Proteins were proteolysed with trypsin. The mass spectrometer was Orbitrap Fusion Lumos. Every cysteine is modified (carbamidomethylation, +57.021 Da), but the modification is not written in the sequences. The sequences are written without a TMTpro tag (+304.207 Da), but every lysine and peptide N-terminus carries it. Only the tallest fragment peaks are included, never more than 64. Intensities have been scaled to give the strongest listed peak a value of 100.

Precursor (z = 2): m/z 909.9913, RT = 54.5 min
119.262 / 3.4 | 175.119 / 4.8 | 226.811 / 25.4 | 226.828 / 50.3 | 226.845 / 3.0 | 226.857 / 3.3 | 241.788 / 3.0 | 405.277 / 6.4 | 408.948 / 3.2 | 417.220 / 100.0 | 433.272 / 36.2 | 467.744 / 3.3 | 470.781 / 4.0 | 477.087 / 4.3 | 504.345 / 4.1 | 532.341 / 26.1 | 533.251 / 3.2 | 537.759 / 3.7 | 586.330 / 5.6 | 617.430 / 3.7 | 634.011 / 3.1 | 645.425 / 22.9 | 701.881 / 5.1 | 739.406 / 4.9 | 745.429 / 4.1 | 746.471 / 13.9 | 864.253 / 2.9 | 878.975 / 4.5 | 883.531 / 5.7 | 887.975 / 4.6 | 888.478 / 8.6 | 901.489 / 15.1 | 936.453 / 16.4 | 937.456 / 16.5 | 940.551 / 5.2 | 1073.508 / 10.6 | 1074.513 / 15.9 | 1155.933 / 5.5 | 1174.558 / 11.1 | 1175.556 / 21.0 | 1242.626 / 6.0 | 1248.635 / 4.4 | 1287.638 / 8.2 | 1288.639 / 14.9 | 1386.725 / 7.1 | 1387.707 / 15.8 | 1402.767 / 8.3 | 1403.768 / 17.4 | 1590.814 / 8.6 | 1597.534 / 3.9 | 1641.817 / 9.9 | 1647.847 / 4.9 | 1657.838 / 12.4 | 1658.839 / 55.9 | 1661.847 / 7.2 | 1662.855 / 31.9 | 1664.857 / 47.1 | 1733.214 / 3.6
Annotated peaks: y1 (175.119) | y4 (417.220) | y9 (936.453) | y10 (1073.508) | y11 (1174.558) | y12 (1287.638) | b1 (433.272) | b2 (532.341) | b3 (645.425) | b4 (746.471) | b5 (883.531) | b6 (940.551) | b10 (1402.767) | b10 2+ (701.881) | b8-NH3 2+ (586.330) | a1 (405.277) | a2 (504.345) | a3 (617.430) | y9 isotope (937.456)
Best match: QVLTHGFTVDGQGR
Estimated probability: 99%
Mass error: -1.6 ppm; Bond coverage: 8 of 13; Measured neutral mass: 1817.968 Da; Residues whose order the peaks leave open: F7-D10, G11-G13